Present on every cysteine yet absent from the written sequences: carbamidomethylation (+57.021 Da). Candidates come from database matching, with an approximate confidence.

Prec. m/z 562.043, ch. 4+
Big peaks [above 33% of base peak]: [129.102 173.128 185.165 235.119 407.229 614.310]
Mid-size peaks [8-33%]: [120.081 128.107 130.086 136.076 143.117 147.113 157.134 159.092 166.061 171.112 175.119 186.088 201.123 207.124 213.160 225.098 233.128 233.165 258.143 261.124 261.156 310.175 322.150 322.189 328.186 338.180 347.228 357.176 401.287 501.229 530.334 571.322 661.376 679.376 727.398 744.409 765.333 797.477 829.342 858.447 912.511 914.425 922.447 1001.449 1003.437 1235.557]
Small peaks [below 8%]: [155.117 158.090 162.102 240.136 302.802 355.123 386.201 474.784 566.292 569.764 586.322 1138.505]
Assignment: KEGADLIVAIPHSGFSSEPYK
Confidence: near certain, 99%
Bonds covered: 12 of 20
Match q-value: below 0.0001
Source protein: 2',3'-cyclic-nucleotide 2'-phosphodiesterase/3'-nucleotidase (cpdB, B4F2Y1)
Location: 216-236
Protein's organism: Proteus mirabilis
Order not fixed by the main ion series: K1-E2, G3-A4, V8-I10, G14-E18
Peak labels: y1 147.11, y2 310.18, y3 407.23, y8 914.43, y9 1001.45, y10 1138.51, y10 2+ 569.76, y11 1235.56, b2 258.14, b4 386.20, b5 501.23, b6 614.31, b7 727.40, y1-H2O 129.10, y1-NH3 130.09, b2-H2O 240.14, a6 586.32, int. PHS 322.15, int. GADL 357.18, imm F 120.08, imm Y 136.08

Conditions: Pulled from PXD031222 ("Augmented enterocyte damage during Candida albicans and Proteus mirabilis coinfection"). Species in the dataset: Candida albicans and Proteus mirabilis HI4320. The sample: strain: HI4320; medium: KBM cell culture medium; treatment: none (unconditioned medium); time: 5 h. Peptides were generated by digestion with trypsin. Instrument used: Q Exactive HF.